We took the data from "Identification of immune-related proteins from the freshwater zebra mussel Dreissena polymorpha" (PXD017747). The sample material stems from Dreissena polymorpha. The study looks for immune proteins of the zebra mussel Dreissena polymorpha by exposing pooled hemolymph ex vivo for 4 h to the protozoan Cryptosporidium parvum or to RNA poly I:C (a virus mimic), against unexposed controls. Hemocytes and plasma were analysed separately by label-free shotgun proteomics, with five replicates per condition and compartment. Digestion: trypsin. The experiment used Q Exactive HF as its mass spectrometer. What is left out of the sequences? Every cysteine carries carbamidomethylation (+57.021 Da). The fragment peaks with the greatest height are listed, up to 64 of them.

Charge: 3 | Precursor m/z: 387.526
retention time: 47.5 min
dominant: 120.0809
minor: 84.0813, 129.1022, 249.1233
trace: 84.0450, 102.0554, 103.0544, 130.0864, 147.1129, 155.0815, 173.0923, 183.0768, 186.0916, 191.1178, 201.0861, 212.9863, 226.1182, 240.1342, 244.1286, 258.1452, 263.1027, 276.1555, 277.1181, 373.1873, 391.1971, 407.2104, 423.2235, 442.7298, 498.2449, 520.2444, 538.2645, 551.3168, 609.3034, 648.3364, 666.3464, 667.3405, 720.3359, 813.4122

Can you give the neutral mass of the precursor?
1159.556 Da. Working: subtract the proton mass 1.00728 from the m/z, then multiply by 3.

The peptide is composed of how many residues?
It contains 9 residues.

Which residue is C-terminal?
Lysine (K)

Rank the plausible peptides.
1. FEAFDKFEK 99%

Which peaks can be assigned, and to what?
84.0450 [imm(E-18)], 84.0813 [imm(K-17)], 102.0554 [imm(E)], 120.0809 [imm(F)], 129.1022 [y(1)-18], 130.0864 [y(1)-17], 147.1129 [y(1)], 173.0923 [internal EA-28], 183.0768 [internal EA-18], 201.0861 [internal EA], 244.1286 [internal DK], 249.1233 [a(2)], 258.1452 [y(2)-18], 263.1027 [internal FD], 276.1555 [y(2)], 277.1181 [b(2)], 391.1971 [internal FDK], 407.2104 [y(6)^2], 423.2235 [y(3)], 442.7298 [y(7)^2], 498.2449 [y(8)-18^2], 538.2645 [internal FDKF], 551.3168 [y(4)], 648.3364 [y(5)-18], 666.3464 [y(5)], 720.3359 [b(6)-18], 813.4122 [y(6)]

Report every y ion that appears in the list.
y1, y2, y3, y4, y5, y6 and y7.